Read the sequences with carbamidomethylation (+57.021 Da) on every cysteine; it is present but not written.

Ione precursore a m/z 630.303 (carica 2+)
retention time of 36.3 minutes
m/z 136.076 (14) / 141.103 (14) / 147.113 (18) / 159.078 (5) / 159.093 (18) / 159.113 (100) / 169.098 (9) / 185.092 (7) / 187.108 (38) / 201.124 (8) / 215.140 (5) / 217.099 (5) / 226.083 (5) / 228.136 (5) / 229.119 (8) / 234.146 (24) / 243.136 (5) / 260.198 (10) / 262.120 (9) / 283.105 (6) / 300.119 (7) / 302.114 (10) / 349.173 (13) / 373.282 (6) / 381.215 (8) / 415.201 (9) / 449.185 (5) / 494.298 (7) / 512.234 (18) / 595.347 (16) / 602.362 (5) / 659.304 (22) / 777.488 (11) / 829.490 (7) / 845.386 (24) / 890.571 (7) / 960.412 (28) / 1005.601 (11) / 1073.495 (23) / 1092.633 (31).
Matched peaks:
y1 147.113
y2 234.146
y3 349.173
y4 512.234
y5 659.304
y6 845.386
y7 960.412
y8 1073.495
b2 187.108
b2-H2O 169.098
a2 159.113
int. ID-CO 201.124
int. ID 229.119
int. DW 302.114
int. IDW 415.201
int. DWF 449.185
imm(Y) 136.076
imm(W) 159.093
Top hit: SVIDWFYDSK
Match probability: 99%
Modifications: none; Monoisotopic mass: 1258.5870 Da; Bonds covered: 8 of 9; Precursor neutral mass: 1258.591 Da; Residues whose order the peaks leave open: S1-V2

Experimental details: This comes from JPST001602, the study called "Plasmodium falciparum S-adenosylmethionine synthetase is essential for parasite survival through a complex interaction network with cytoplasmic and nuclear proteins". The peptides result from digestion with trypsin. Fragmentation: HCD.